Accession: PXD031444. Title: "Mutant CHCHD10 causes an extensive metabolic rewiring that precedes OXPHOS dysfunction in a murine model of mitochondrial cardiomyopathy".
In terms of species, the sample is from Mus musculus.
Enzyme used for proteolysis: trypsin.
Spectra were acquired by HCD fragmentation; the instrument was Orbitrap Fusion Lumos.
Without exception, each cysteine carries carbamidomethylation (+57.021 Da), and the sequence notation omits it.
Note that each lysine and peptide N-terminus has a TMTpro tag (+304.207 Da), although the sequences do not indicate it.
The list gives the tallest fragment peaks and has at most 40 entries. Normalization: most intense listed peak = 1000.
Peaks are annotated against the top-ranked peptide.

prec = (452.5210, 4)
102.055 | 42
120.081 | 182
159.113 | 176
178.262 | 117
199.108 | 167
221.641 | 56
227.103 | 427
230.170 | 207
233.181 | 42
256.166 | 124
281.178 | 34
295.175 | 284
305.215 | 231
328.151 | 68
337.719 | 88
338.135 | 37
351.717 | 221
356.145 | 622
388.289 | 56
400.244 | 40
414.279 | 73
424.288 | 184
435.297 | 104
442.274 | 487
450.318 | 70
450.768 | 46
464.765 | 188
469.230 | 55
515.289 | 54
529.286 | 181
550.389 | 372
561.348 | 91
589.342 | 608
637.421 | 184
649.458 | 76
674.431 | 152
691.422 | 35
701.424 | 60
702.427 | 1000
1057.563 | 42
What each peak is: 550.389 = y2, 637.421 = y3, 442.274 = b1, 221.641 = b1^2, 589.342 = b2, 295.175 = b2^2, 702.427 = b3, 351.717 = b3^2, 400.244 = b4^2, 464.765 = b5^2, 1057.563 = b6, 529.286 = b6^2, 414.279 = a1, 561.348 = a2, 674.431 = a3, 199.108 = int. PE-CO, 227.103 = int. PE, 338.135 = int. PEE-H2O, 356.145 = int. PEE, 469.230 = int. LPEE, 102.055 = imm(E), 120.081 = imm(F), 305.215 = whole tag
Rank 1: HFLPEEISVK - firm
Modified residues: only the fixed ones; Molecular formula: C72[13C]14H137N15[15N]4O22; Error: +0.7 ppm; Explained intensity: 79%; Bond coverage: 8 of 9; Source protein: Heat shock protein beta-6 (Hspb6, Q5EBG6); Protein's organism: Mus musculus; Measured neutral mass: 1806.055 Da; Order taken from the database: V9-K10